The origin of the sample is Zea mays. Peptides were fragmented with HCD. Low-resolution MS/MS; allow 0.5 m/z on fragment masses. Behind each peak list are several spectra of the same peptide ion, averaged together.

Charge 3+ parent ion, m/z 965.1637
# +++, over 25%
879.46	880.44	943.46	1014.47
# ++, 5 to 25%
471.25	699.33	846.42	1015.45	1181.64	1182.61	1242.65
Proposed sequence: AAVAWEAGKPLSIEEVEVAPPQAM(ox)EVR
P(correct): 0.60
Close rivals: none of these - 0.40
Assignments: {"846.42": "y(7)", "943.46": "y(8)", "1014.47": "y(9)", "1242.65": "y(11)", "699.33": "b(7)", "1181.64": "b(12)", "471.25": "a(5)", "1015.45": "y(9) isotope", "1182.61": "b(12) isotope"}